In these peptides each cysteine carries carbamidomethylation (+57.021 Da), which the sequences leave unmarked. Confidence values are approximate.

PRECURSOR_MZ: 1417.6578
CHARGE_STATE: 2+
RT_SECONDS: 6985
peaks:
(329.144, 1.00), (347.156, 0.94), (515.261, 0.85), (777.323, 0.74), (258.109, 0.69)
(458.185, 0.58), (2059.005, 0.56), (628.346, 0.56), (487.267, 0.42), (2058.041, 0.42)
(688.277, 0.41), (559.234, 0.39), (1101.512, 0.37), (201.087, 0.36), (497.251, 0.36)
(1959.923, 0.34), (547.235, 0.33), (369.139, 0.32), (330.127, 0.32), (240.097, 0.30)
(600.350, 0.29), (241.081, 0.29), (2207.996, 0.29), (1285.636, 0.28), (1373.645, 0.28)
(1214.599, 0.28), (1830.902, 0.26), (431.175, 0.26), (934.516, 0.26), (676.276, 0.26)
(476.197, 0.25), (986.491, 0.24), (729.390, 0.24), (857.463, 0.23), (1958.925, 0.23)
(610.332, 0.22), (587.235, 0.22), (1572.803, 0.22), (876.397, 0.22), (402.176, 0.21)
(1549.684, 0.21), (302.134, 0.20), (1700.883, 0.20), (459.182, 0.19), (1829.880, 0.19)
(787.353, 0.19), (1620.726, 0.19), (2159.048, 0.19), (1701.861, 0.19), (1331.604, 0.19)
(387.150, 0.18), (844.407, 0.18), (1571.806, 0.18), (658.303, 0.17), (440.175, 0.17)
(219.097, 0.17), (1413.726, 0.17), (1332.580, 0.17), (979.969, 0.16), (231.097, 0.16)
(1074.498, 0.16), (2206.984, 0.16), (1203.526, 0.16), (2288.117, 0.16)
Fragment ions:
mz,ion
219.097,y2
347.156,y3
476.197,y4
547.235,y5
676.276,y6
777.323,y7
876.397,y8
1549.684,y14
1620.726,y15
2206.984,y20
515.261,b5
628.346,b6
729.390,b7
857.463,b8
986.491,b9
1101.512,b10
1214.599,b11
1285.636,b12
1413.726,b13
1571.806,b15
1829.880,b17
1958.925,b18
979.969,b18++
2159.048,b20
2288.117,b21
201.087,y2-H2O
329.144,y3-H2O
330.127,y3-NH3
458.185,y4-H2O
497.251,b5-H2O
610.332,b6-H2O
487.267,a5
600.350,a6
231.097,int TE
240.097,int QE-H2O
258.109,int QE
302.134,int TEA
369.139,int EQE-H2O
387.150,int EQE
402.176,int SAGW
431.175,int TEAE
1572.803,b15 M+1
1959.923,b18 M+1
2207.996,y20 M+1
Putative peptide: LSAGWITQEDLAKGTEEEVTEAEQEA
Confidence: 99%
Also possible: none
Mods: none; Chemical formula: C120H188N30O49; Calculated mass: 2833.3141 Da; Explained intensity: 74%; Bond coverage: 18 of 25; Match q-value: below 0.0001; Precursor neutral mass: 2833.301 Da

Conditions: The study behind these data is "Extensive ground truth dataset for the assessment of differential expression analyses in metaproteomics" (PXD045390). Proteolysis was carried out with trypsin. Instrument: Orbitrap Exploris 480; fragmentation: HCD.